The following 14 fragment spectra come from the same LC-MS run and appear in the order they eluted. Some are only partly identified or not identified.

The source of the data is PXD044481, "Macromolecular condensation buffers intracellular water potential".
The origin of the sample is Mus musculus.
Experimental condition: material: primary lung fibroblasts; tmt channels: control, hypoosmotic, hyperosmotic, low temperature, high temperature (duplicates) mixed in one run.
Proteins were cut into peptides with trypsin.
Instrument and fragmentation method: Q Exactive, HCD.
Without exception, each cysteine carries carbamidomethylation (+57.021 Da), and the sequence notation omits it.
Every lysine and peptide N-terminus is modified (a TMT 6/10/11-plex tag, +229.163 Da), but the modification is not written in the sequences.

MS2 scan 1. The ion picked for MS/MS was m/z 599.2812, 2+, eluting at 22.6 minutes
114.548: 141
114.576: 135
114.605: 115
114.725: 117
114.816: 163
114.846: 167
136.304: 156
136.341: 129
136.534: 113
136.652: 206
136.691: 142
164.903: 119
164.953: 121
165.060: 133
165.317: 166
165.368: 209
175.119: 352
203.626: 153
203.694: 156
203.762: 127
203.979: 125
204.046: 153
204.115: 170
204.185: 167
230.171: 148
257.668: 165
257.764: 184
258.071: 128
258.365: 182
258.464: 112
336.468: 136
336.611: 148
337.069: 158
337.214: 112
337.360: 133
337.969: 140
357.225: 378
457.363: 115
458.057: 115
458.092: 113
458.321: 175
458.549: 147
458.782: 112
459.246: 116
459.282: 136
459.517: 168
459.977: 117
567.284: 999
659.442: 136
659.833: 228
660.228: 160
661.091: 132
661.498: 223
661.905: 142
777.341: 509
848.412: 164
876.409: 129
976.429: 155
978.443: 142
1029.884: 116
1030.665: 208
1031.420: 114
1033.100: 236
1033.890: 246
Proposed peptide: unidentified

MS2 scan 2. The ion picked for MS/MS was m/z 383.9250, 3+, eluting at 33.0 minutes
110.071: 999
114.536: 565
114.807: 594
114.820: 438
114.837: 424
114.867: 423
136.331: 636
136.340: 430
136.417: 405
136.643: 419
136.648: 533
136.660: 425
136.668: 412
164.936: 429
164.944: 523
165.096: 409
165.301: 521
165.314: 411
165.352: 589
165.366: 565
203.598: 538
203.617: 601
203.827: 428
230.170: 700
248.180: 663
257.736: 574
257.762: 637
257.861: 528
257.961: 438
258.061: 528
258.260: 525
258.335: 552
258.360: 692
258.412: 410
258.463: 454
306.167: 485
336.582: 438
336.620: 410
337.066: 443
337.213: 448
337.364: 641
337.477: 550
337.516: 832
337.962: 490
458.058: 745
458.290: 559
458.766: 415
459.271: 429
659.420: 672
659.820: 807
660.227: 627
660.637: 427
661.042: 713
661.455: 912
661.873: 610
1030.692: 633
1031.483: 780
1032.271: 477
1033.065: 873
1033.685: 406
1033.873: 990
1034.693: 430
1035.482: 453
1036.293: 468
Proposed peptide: unknown

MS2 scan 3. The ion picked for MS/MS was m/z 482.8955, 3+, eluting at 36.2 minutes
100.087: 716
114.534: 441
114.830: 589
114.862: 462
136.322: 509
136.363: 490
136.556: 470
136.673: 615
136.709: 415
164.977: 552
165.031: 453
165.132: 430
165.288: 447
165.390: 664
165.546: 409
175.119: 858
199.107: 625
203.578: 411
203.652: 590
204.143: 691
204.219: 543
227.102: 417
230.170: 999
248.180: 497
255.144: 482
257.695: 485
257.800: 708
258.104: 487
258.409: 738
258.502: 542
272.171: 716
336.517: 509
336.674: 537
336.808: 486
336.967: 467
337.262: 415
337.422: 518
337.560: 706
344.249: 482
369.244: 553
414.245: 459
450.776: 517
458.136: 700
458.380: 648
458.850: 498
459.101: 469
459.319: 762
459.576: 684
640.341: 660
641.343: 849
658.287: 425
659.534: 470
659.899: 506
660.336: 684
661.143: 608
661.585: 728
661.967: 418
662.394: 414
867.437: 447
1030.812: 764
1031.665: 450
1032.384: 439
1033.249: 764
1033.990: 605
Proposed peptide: no confident match

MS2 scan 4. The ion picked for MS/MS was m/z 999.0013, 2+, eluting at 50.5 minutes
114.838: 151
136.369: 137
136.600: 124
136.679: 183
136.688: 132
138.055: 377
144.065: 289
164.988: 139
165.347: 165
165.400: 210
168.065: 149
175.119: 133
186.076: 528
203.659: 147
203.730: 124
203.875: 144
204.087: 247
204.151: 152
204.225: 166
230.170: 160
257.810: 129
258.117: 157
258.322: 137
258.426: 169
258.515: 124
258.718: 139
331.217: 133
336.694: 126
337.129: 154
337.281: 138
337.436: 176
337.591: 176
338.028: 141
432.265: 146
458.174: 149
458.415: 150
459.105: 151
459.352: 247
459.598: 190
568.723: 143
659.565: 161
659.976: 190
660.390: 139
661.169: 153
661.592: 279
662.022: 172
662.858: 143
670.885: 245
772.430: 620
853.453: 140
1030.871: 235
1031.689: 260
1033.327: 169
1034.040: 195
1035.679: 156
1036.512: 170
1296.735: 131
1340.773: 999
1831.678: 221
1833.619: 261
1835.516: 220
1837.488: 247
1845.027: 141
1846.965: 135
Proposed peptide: unidentified

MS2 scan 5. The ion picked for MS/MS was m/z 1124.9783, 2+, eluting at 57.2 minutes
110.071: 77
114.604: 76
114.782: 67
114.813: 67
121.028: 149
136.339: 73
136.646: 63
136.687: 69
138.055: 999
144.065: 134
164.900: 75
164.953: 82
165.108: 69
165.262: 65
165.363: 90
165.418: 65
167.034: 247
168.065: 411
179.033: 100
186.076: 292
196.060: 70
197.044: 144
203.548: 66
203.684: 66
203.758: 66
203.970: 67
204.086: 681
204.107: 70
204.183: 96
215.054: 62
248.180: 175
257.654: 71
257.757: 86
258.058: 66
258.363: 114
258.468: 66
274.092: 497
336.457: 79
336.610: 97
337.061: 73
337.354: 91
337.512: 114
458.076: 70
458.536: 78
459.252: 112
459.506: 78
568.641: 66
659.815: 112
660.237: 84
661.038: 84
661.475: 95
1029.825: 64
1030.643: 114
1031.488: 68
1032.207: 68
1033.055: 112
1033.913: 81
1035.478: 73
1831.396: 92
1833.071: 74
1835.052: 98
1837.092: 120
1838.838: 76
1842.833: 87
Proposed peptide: unassigned

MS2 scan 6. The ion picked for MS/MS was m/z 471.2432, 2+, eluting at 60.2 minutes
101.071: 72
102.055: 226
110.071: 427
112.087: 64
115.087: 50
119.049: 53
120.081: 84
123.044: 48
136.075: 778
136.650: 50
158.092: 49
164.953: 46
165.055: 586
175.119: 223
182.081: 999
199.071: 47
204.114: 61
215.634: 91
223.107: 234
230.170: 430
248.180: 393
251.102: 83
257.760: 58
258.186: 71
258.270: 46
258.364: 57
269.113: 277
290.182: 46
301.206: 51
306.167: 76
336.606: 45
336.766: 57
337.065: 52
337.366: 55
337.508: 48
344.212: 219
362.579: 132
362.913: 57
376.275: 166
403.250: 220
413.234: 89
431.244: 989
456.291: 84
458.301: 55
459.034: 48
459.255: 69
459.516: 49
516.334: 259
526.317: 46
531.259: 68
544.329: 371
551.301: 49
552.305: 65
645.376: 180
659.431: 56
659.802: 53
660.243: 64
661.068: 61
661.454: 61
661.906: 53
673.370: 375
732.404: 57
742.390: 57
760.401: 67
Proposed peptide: no peptide assigned

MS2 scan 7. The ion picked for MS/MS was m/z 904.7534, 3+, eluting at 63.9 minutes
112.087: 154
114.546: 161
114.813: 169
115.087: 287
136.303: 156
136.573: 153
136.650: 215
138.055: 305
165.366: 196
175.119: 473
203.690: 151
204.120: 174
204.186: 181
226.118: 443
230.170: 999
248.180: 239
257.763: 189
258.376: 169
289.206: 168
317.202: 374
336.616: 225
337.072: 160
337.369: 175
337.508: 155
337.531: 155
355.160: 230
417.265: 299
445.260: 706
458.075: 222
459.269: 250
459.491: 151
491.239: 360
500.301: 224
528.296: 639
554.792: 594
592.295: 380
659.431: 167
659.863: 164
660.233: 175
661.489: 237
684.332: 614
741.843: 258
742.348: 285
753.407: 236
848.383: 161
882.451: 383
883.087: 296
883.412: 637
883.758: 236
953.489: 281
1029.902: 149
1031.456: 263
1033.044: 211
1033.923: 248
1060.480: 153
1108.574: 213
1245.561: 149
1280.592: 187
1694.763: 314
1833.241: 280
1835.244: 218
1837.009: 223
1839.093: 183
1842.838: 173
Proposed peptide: no reliable match

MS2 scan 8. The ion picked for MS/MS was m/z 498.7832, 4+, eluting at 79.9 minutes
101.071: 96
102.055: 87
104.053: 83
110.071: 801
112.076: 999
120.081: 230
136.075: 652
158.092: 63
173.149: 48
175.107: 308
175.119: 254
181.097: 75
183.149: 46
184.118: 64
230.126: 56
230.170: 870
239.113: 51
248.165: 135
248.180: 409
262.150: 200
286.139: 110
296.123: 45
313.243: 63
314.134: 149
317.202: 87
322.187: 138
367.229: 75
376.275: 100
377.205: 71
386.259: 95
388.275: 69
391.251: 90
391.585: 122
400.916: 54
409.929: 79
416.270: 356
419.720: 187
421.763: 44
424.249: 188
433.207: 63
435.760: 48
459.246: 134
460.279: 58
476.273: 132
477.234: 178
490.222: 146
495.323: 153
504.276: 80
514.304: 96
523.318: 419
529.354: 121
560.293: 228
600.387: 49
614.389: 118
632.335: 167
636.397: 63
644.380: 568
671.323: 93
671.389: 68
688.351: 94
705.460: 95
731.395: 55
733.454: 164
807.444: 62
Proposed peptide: unknown

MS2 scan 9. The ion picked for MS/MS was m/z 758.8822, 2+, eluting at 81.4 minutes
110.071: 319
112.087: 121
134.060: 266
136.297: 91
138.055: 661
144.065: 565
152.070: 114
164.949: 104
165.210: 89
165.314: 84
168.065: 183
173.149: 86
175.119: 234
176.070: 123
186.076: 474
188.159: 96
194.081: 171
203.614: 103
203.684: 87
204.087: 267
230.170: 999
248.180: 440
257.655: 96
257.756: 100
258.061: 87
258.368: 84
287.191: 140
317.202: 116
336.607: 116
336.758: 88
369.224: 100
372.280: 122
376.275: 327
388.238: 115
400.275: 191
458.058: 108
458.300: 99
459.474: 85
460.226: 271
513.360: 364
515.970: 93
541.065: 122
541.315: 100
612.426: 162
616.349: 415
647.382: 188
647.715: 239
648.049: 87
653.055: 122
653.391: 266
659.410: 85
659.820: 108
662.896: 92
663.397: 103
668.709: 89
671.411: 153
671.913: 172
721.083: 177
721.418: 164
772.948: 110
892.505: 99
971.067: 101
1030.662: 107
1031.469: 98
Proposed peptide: no peptide assigned

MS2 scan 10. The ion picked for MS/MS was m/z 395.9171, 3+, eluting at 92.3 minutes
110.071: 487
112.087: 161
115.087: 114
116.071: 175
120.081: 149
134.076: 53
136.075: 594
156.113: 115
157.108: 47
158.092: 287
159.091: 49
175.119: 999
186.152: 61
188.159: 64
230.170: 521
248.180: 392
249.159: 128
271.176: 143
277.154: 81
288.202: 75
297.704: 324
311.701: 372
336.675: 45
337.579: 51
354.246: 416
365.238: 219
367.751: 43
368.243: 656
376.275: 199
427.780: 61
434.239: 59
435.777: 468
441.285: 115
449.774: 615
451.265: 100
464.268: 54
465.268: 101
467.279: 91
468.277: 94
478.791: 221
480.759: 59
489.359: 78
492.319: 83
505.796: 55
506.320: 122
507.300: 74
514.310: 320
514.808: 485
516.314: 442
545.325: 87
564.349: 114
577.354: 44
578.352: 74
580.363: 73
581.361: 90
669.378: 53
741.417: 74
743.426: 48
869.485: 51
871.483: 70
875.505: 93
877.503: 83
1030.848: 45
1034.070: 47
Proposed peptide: no reliable match

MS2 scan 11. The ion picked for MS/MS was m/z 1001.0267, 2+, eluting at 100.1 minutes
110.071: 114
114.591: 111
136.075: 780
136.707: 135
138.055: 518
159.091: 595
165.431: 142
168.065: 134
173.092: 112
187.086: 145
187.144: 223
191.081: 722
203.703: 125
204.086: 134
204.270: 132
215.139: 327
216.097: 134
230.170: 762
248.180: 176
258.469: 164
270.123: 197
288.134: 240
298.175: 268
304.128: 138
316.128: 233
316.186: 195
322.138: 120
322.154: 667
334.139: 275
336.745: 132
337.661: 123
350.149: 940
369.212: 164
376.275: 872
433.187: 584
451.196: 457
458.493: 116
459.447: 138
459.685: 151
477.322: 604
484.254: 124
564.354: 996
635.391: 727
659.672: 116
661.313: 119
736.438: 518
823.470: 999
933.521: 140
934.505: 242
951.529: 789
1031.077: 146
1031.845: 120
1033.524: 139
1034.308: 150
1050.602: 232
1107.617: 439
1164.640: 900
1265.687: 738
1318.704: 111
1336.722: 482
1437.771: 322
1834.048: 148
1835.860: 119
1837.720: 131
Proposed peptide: not identified

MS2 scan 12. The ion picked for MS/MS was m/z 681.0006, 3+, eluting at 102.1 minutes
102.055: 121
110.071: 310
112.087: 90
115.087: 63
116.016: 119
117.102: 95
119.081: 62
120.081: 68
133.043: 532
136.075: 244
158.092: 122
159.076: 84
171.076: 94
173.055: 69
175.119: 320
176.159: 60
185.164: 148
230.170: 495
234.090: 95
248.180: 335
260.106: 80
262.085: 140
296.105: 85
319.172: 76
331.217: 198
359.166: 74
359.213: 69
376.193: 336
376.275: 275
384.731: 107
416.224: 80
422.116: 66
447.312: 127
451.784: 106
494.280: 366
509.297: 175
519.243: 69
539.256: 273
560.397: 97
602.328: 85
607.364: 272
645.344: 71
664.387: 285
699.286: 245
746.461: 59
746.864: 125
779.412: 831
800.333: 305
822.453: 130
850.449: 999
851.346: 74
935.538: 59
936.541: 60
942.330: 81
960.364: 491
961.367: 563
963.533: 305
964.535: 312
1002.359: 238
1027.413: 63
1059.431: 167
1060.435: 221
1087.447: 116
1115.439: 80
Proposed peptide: no confident match

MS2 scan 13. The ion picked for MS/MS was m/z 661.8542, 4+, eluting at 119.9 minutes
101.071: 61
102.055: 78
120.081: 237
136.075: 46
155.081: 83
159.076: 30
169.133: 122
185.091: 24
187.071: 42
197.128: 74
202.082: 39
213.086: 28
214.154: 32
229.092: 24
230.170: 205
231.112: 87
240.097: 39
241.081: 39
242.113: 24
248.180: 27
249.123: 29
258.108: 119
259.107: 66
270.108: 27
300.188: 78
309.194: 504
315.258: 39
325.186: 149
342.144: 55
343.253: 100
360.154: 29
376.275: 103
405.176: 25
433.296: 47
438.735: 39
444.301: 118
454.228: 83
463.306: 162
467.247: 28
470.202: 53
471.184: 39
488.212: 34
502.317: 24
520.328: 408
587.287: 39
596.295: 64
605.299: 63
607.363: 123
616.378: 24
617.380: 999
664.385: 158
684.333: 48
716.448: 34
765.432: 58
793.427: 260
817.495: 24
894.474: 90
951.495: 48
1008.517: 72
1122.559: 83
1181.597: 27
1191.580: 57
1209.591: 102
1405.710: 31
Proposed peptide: none found

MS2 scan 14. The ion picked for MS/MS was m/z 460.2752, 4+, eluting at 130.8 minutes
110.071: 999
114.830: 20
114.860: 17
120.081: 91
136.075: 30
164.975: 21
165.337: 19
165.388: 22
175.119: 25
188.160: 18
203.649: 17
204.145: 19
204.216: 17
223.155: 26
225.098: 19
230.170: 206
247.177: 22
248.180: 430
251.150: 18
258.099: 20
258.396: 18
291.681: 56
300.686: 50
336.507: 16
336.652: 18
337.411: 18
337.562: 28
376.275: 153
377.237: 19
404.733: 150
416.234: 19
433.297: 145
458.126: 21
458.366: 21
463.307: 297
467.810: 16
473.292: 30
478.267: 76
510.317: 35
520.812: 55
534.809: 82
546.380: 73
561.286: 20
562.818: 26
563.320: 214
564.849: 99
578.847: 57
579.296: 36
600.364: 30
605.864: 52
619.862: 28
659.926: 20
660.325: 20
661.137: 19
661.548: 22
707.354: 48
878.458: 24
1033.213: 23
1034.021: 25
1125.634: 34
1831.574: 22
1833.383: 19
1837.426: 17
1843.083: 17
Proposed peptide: no reliable match